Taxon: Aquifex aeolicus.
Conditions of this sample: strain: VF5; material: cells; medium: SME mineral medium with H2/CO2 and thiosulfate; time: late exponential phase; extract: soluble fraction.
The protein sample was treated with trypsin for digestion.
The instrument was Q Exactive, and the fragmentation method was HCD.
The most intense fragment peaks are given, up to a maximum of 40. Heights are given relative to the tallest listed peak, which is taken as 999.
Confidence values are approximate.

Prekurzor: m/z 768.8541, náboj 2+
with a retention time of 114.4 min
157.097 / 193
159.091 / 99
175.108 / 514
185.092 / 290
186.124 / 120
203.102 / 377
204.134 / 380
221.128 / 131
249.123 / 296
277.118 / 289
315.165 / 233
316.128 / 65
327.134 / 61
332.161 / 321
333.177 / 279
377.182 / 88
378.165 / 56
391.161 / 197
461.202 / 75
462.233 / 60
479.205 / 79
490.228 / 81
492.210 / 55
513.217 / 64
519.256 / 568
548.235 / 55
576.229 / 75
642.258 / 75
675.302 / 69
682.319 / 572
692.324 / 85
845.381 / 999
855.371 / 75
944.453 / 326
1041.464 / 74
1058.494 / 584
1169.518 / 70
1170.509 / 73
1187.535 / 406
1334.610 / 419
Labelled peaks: 204.134 y2 +GK, 333.177 y3 +E, 519.256 y4 +W, 682.319 y5 +Y, 845.381 y6 +Y, 944.453 y7 +V, 1058.494 y8 +N, 1187.535 y9 +E, 1334.610 y10 +F, 203.102 b2 +TT, 692.324 b6, 186.124 y2-H2O, 315.165 y3-H2O, 1041.464 y8-NH3, 1169.518 y9-H2O, 1170.509 y9-NH3, 185.092 b2-H2O, 332.161 b3-H2O, 461.202 b4-H2O, 576.229 b5-NH3, 675.302 b6-NH3, 175.108 a2, 221.128 internal TF-CO, 249.123 internal TF, 277.118 internal FE, 316.128 internal WE, 327.134 internal YY, 377.182 internal NVY, 378.165 internal TFE, 391.161 internal FEN, 490.228 internal FENV, 492.210 internal TFEN, 513.217 internal YYW, 642.258 internal YYWE, 159.091 Imm-W
Top hit: TTFENVYYWEGK (prob. 99%)
PTMs: none
Chemical formula: C73H97N15O22
Calculated mass: 1535.6933 Da
Error: +0.3 ppm
Explained intensity: 95%
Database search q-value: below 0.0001
From protein: Isocitrate dehydrogenase [NADP] (icd, O67480)
Neutral mass: 1535.694 Da